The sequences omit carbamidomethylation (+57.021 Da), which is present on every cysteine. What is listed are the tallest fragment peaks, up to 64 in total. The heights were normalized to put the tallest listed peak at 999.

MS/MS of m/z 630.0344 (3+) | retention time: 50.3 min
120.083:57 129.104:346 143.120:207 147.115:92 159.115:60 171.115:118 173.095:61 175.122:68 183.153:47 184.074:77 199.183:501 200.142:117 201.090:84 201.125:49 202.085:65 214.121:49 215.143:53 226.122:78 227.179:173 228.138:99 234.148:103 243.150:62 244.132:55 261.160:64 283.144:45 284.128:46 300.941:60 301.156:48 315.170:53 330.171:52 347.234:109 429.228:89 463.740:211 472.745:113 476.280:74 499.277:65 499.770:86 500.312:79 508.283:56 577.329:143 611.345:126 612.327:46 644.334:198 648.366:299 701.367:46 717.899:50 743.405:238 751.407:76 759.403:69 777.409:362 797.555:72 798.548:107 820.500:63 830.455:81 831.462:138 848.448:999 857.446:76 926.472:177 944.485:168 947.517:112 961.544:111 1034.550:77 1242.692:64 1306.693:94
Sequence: LIINKPTM[Oxidation]PIEFTLNK
Assignment confidence: high
Chemical formula: C87H146N20O24S
Calculated mass: 1887.0540 Da
Mass error: +14.5 ppm
Explained intensity: 24%
Backbone bonds with an ion: 7 of 15
Protein match: DUF4318 domain-containing protein (CNY62_05375, A0A1D2LP85)
Residues: 46-61
Neutral mass: 1887.081 Da
Stretches of unproven order: I3-N4, P6-M8, P9-I10, E11-L14
Peaks accounted for:
m/z 120.083: imm(F)
m/z 129.104: y(1)-H2O
m/z 147.115: y(1)
m/z 199.183: a(2)
m/z 227.179: b(2)
m/z 243.150: y(2)-H2O
m/z 244.132: y(2)-NH3
m/z 261.160: y(2)
m/z 717.899: y(12)(2+)
m/z 751.407: y(6)
m/z 831.462: y(14)(2+)
m/z 961.544: y(8)
m/z 1242.692: y(11)-CH4SO
m/z 1306.693: y(11)

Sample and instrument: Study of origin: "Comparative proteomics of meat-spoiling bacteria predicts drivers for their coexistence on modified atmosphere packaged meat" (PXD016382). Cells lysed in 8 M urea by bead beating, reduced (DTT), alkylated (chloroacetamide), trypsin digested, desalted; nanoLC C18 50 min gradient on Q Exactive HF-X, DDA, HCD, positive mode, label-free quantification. Conditions of this sample: material: bacterial cells; medium: meat simulation medium; time: exponential growth phase. The peptides result from digestion with trypsin. Acquired on Q Exactive HF-X with HCD.